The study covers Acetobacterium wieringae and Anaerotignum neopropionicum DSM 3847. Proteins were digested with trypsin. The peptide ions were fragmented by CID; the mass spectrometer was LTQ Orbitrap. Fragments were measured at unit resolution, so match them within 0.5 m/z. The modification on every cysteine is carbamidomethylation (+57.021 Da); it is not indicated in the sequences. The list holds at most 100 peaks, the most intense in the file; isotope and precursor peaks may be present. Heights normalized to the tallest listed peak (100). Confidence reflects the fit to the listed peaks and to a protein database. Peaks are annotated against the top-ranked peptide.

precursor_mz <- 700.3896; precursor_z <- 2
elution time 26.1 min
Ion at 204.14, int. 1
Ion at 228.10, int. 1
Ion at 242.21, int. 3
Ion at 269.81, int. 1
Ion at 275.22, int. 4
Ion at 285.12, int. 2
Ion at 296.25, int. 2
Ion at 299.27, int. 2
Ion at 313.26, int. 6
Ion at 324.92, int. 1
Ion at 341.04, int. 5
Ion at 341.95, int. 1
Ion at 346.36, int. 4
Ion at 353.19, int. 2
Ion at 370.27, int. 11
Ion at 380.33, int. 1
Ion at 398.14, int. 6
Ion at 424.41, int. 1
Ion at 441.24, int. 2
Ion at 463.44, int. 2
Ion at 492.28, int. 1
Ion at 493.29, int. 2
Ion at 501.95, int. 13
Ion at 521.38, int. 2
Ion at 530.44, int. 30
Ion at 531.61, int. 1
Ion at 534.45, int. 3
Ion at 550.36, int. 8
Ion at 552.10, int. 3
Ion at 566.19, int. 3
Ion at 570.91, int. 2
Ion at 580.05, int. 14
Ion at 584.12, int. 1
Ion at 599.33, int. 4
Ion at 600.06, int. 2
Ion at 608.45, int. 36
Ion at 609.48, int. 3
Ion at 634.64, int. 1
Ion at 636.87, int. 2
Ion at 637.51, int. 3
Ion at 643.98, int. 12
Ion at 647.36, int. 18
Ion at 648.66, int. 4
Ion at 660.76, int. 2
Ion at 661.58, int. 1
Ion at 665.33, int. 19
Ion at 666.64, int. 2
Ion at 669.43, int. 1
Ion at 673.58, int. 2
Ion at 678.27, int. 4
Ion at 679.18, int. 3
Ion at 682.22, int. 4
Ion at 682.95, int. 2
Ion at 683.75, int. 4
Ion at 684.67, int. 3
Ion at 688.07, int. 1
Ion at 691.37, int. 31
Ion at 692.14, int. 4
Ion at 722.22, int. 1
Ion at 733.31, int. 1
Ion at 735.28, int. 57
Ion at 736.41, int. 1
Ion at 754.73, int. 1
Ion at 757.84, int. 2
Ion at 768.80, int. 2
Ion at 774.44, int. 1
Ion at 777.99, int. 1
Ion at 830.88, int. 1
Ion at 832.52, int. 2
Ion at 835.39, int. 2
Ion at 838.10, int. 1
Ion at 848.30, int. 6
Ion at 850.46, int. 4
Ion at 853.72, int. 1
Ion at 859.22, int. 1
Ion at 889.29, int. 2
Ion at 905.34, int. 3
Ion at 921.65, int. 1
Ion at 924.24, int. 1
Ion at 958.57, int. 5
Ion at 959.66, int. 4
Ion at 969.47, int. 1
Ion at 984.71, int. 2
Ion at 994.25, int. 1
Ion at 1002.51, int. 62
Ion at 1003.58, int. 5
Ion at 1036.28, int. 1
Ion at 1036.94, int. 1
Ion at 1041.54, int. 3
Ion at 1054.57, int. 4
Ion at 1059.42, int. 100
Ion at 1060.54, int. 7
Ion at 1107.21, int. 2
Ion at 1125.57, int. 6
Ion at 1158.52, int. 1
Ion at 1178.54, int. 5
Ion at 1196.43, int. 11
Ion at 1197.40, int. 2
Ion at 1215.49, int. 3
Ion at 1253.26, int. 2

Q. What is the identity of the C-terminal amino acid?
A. Lysine, written K.

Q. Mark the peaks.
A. 275.22 y3; 550.36 y6; 678.27 y7; 735.28 y8; 848.30 y9; 905.34 y10; 1002.51 y11; 501.95 y11 2+; 1059.42 y12; 530.44 y12 2+; 580.05 y13 2+; 1215.49 y14; 608.45 y14 2+; 643.98 y15 2+; 242.21 b3; 341.04 b4; 398.14 b5; 552.10 b7; 665.33 b8; 850.46 b10; 1054.57 b12; 1125.57 b13; 1196.43 b14; 647.36 b8-H2O; 832.52 b10-H2O; 1178.54 b14-H2O; 313.26 a4; 370.27 a5; 691.37 prec-H2O 2+; 736.41 y8 M+1; 1003.58 y11 M+1; 1060.54 y12 M+1; 1197.40 b14 M+1

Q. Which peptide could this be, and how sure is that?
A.
1) IAGVGPGIGQGFAAGK (99%)